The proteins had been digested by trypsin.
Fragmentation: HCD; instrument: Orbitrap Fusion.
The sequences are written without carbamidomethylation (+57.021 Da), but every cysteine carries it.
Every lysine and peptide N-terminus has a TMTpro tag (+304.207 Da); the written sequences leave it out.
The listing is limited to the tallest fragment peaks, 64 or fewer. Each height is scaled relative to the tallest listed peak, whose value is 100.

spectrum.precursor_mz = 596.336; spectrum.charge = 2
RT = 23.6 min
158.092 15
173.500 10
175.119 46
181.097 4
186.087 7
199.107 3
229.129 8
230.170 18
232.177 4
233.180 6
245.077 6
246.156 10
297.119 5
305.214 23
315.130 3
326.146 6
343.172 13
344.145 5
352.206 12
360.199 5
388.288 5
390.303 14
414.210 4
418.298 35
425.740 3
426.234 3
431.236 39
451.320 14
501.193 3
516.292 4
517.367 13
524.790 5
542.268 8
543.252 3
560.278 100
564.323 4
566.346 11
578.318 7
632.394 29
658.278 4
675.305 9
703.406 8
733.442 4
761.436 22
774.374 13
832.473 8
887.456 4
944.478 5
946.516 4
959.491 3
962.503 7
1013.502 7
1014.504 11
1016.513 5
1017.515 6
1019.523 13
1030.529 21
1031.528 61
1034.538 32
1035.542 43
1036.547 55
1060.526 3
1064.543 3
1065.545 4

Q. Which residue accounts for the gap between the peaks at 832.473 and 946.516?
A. Delta = 114.043; match: asparagine (N) (residue mass 114.043).

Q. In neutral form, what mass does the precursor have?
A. Taking the proton mass 1.00728 off the m/z and then multiplying by 2 gives 1190.657 Da.

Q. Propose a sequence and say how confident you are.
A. IVDEANAR - 99%

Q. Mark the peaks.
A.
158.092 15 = y1-NH3
173.500 10 = n/a
175.119 46 = y1
181.097 4 = n/a
186.087 7 = internal AN
199.107 3 = n/a
229.129 8 = y2-NH3
230.170 18 = n/a
232.177 4 = n/a
233.180 6 = n/a
245.077 6 = internal DE
246.156 10 = y2
297.119 5 = internal EAN-H2O
305.214 23 = tag ion
315.130 3 = internal EAN
326.146 6 = n/a
343.172 13 = y3-NH3
344.145 5 = internal VDE
352.206 12 = n/a
360.199 5 = y3
388.288 5 = n/a
390.303 14 = a1
414.210 4 = y4-NH3
418.298 35 = b1
425.740 3 = n/a
426.234 3 = n/a
431.236 39 = y4
451.320 14 = n/a
501.193 3 = n/a
516.292 4 = n/a
517.367 13 = b2
524.790 5 = n/a
542.268 8 = y5-H2O
543.252 3 = y5-NH3
560.278 100 = y5
564.323 4 = n/a
566.346 11 = n/a
578.318 7 = n/a
632.394 29 = b3
658.278 4 = y6-NH3
675.305 9 = y6
703.406 8 = n/a
733.442 4 = a4
761.436 22 = b4
774.374 13 = y7
832.473 8 = b5
887.456 4 = n/a
944.478 5 = n/a
946.516 4 = b6
959.491 3 = n/a
962.503 7 = n/a
1013.502 7 = n/a
1014.504 11 = n/a
1016.513 5 = n/a
1017.515 6 = n/a
1019.523 13 = n/a
1030.529 21 = n/a
1031.528 61 = n/a
1034.538 32 = n/a
1035.542 43 = n/a
1036.547 55 = n/a
1060.526 3 = n/a
1064.543 3 = n/a
1065.545 4 = n/a

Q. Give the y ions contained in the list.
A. y1, y2, y3, y4, y5, y6 and y7.